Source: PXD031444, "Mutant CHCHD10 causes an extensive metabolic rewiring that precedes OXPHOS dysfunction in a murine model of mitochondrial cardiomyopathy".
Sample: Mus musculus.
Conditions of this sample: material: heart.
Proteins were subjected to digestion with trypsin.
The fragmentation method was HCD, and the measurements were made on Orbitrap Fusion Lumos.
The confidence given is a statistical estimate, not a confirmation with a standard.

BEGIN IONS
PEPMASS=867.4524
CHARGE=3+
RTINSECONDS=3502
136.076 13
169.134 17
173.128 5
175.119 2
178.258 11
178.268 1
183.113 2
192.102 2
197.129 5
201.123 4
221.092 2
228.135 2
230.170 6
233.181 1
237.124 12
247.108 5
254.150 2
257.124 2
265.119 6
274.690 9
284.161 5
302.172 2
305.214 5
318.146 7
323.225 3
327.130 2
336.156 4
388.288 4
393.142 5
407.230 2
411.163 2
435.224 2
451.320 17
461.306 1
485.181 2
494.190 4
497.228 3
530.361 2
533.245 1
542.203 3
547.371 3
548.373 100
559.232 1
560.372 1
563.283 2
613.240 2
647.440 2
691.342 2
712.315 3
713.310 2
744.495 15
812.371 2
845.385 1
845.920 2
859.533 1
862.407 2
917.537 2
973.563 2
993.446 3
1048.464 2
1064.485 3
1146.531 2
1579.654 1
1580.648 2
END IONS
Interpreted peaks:
mz,ion
451.320,y1
548.373,y2
274.690,y2++
647.440,y3
744.495,y4
973.563,y7
265.119,b2
336.156,b3
435.224,b4
563.283,b5
691.342,b6
862.407,b8
993.446,b9
1064.485,b10
530.361,y2-H2O
247.108,b2-H2O
318.146,b3-H2O
845.385,b8-NH3
1146.531,b11-NH3
237.124,a2
407.230,a4
169.134,int(PV-CO)
173.128,int(VT-CO)
183.113,int(VT-H2O)
197.129,int(PV)
201.123,int(VT)
221.092,int(YG)
228.135,int(VQ)
257.124,int(QQ)
284.161,int(TVT-H2O)
302.172,int(TVT)
327.130,int(GGDP)
393.142,int(YGGD)
136.076,Imm-Y
305.214,intact tag
Interpretation: YTAVQQGNMAVTVTYGGDPVPK(+304.21) - 0.99
Modified residues: a TMTpro tag on K22 | Molecular formula: C109[13C]7H183N27[15N]2O36S | Monoisotopic mass: 2599.3277 Da | Precursor error: +3.0 ppm | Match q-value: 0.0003 | Protein: Filamin-C (Flnc, Q8VHX6) | Residues: 933-954 | Organism: Mus musculus | Precursor neutral mass: 2599.335 Da | Residues the ladder does not order: Y1-T2, G7-N8, V11-Y15, G16-D18